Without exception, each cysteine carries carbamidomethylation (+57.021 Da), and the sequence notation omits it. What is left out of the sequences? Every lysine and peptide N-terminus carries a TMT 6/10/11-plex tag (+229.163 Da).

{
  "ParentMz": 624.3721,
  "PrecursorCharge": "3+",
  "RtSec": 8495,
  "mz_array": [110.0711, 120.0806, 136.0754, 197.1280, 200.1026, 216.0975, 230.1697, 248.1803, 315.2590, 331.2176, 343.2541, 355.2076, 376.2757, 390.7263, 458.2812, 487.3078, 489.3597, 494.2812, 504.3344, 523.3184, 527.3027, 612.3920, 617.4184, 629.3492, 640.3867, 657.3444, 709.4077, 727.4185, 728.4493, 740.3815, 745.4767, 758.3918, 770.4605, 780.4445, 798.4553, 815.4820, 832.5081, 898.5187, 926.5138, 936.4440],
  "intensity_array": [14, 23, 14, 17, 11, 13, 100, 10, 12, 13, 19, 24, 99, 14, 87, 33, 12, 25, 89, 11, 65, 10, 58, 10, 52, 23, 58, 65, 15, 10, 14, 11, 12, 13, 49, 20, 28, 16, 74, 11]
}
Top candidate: IDS(-18.01)LSAQLSQLQK (very likely)
Chemical formula: C77[13C]8H145N19[15N]2O25; Calculated monoisotopic mass: 1870.0930 Da; Precursor mass error: +0.8 ppm; Matched intensity: 81%; Bonds covered: 12 of 12; Neutral mass: 1870.094 Da
Assigned peaks:
200.1026	int AQ
216.0975	int SQ
230.1697	intact tag
315.2590	a1
343.2541	b1
376.2757	y1
458.2812	b2
487.3078	y2-17
504.3344	y2
527.3027	b3
612.3920	a4
617.4184	y3
640.3867	b4
709.4077	b5-18
727.4185	b5
728.4493	y4-17
745.4767	y4
770.4605	a6
780.4445	b6-18
798.4553	b6
815.4820	y5-17
832.5081	y5
898.5187	a7
926.5138	b7

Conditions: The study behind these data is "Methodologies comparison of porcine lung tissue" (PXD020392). Sample source (organism): Sus scrofa domesticus. Recorded for this sample: material: lung tissue; tmt mix: control and hydrogen sulfide inhalation lung samples; fraction: fraction 4. Proteins were digested with trypsin. Precursors were fragmented using HCD; instrument: Orbitrap Fusion Lumos.